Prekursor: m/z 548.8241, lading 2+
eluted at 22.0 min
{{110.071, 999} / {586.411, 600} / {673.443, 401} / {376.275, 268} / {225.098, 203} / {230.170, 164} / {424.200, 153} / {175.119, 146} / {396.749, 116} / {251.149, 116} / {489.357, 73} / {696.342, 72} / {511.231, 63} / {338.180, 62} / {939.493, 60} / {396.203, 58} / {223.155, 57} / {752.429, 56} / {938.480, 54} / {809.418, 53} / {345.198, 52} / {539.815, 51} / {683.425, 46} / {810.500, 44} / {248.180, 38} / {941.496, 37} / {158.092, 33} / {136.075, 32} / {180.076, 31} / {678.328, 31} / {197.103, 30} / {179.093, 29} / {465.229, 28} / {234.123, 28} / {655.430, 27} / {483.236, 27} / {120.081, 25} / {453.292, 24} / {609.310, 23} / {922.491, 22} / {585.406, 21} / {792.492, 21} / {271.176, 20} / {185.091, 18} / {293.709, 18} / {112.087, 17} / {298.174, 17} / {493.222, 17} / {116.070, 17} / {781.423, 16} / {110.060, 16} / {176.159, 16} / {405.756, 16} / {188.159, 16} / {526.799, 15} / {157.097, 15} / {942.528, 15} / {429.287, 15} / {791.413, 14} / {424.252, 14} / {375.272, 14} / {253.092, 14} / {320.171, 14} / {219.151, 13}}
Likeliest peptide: [Acetyl]-MLHSPLK[TMT6plex]
Confidence: secure, 99%
Mods: acetylation on the N-terminus and a TMT 6/10/11-plex tag on K7
Calculated monoisotopic mass: 1095.6313 Da
Precursor error: +2.1 ppm
Bond coverage: 5 of 6
Residues whose order the peaks leave open: M1-L2
Ions assigned: immonium H at 110.07, int SP-CO at 157.10, int SP at 185.09, int HS-CO at 197.10, int LH-CO at 223.16, int HS at 225.10, whole tag at 230.17, int LH at 251.15, int SPL at 298.17, int LHS-H2O at 320.17, int LHS at 338.18, y1 at 376.28, a3 at 396.20, y5-H2O++ at 396.75, y5++ at 405.76, b3 at 424.20, y6-H2O++ at 453.29, a4 at 483.24, y2 at 489.36, b4-H2O at 493.22, b4 at 511.23, precursor-H2O++ at 539.82, y3 at 586.41, y4-H2O at 655.43, y4 at 673.44, y5-H2O at 792.49, y5 at 810.50

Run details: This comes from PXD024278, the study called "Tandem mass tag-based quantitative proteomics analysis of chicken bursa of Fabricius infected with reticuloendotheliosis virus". Organism of origin: Gallus gallus. The sample: strain: specific-pathogen-free chicken; material: bursa of Fabricius; fraction: 8. Cleavage enzyme: trypsin. Spectra were recorded on Q Exactive Plus using HCD fragmentation.